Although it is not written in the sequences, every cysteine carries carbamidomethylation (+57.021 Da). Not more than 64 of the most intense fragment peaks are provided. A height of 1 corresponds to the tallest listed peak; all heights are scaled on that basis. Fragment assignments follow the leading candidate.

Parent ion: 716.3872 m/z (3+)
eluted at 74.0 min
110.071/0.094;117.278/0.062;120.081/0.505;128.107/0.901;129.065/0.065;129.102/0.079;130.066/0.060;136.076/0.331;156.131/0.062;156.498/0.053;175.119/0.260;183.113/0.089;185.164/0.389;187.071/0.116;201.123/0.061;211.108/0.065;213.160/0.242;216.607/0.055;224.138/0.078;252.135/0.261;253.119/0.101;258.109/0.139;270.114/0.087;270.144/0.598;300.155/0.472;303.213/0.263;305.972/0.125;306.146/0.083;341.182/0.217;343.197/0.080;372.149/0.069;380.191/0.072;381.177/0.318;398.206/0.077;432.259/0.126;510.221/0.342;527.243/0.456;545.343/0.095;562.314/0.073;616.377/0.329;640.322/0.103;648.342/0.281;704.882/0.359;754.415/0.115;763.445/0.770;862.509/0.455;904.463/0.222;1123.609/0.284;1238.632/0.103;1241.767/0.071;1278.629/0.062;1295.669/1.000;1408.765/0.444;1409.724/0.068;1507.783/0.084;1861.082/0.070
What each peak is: y1 +R (175.119), y2 +K (303.213), y3 +E (432.259), y4 +L (545.343), y5 +A (616.377), y6 +F (763.445), y7 +V (862.509), y10 +GGF (1123.609), y10²⁺ (562.314), y11 +D (1238.632), y12 +G (1295.669), y12²⁺ (648.342), y13 +I (1408.765), y13²⁺ (704.882), y14²⁺ +V (754.415), b2 +(ac)-LN (270.144), b3 +A (341.182), b4 +G (398.206), b5 +E (527.243), b6 +I (640.322), y12-NH3 (1278.629), b2-H2O (252.135), b2-NH3 (253.119), b4-H2O (380.191), b4-NH3 (381.177), b5-NH3 (510.221), a1 (128.107), int. AG (129.065), int. IV-CO (185.164), int. GE (187.071), int. IV (213.160), int. AGE (258.109), int. GEI (300.155), int. NAGE (372.149), immonium F (120.081)
Leading candidate: (ac)-LNAGEIVIGDGGFVFALEKR
How sure: favoured

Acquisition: The origin of the sample is Homo sapiens. Recorded for this sample: run type: fraction series; material: kidney cortex biopsy, pooled; fraction: gel slice 15. Protein digestion was performed with trypsin. Recorded on Q Exactive HF.